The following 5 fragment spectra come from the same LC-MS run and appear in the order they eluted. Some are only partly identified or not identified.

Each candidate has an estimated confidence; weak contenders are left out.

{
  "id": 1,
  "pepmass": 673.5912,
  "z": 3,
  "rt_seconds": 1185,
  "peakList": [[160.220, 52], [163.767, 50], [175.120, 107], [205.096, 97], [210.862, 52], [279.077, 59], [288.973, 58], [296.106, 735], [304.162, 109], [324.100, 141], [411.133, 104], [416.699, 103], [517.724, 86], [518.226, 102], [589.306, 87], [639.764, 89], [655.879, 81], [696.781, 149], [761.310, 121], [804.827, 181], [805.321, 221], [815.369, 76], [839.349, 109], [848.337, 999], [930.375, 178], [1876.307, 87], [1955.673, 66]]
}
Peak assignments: nothing assigned
Candidate: unknown

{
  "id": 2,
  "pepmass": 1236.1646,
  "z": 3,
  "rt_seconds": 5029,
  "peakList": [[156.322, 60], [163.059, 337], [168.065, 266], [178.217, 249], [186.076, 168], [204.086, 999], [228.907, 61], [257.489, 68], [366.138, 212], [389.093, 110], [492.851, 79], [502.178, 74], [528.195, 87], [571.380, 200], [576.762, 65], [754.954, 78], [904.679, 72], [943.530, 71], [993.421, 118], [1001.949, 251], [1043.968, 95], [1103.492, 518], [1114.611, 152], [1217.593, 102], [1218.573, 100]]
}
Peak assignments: nothing assigned
Candidate: unknown

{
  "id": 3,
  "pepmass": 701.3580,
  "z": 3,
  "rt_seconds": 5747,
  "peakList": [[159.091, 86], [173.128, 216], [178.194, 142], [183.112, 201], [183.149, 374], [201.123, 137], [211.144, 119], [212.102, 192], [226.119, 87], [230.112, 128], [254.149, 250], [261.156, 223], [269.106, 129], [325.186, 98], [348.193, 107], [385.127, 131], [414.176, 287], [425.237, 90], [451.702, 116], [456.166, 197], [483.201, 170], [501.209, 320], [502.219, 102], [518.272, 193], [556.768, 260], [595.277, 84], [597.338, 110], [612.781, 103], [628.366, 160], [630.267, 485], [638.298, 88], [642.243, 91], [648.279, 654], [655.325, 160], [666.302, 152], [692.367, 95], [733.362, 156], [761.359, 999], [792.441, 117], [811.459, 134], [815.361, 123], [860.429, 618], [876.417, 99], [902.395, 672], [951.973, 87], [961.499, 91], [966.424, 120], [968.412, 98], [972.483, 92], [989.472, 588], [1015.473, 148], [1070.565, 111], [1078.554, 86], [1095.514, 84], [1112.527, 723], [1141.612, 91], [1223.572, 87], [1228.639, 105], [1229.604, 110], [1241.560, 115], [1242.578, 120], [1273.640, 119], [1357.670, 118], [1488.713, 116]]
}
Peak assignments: y5 at 597.34, y7 +TI at 811.46, y9 +C(+57.02)V at 1070.57, y10 +A at 1141.61, y11 +S at 1228.64, y12 +E at 1357.67, y13 +M at 1488.71, b2 +VT at 201.12, b2-H2O at 183.11, b3-H2O at 254.15, b10-NH3 at 1015.47, a2 at 173.13
Candidate: VTALTQMESAC(+57.02)VTIHEALK [0.90]
Modifications: carbamidomethylation on C11 | Calculated monoisotopic mass: 2101.0548 Da | Mass error: -1.2 ppm | Bond coverage: 8 of 18 | Species: Homo sapiens

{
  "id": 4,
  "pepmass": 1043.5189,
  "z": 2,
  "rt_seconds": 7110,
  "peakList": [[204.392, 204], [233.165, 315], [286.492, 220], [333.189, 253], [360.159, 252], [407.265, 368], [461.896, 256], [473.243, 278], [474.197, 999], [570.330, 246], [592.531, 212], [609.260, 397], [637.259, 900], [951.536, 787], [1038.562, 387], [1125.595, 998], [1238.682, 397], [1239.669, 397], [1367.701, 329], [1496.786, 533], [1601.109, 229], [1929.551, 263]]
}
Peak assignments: nothing assigned
Candidate: no peptide assigned

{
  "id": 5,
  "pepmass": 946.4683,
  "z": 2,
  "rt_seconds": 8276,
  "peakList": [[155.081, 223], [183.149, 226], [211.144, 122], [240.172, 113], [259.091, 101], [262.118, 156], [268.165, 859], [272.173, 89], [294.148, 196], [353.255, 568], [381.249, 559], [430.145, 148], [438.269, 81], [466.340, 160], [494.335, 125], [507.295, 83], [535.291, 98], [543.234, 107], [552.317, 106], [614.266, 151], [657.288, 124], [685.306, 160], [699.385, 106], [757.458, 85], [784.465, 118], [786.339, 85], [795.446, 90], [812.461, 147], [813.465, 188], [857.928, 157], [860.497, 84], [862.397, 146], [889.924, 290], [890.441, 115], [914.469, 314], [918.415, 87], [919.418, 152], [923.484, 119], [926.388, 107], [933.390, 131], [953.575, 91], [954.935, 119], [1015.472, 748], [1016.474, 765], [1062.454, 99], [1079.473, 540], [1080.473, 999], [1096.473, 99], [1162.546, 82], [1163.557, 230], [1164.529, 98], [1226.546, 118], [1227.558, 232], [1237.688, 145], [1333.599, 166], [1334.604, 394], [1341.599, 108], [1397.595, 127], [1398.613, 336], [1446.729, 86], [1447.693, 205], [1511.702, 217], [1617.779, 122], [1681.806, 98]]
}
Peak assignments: nothing assigned
Candidate: unidentified
Part of the spectrum fits: LPGLLGNFPGPFEEEM(+15.99)K/2 at m/z 945.97, with b2 at 211.14, b3 at 268.17, y2 at 294.15, b4 at 381.25, b5 at 494.34, b8 at 812.46, y9 at 1079.47, y10 at 1226.55, y12 at 1397.60

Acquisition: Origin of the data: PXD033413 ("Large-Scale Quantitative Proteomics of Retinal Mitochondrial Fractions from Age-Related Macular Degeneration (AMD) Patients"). Sample from Homo sapiens. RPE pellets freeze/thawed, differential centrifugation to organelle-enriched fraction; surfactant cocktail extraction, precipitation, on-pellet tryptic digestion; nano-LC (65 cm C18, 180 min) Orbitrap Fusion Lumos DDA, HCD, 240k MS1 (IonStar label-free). Conditions of this sample: material: retinal pigment epithelium, organelle-enriched fraction; clinical group: early AMD (Minnesota Grading System stage 2). The enzyme used for digestion was trypsin. Measurements were performed with Orbitrap Fusion Lumos as the instrument.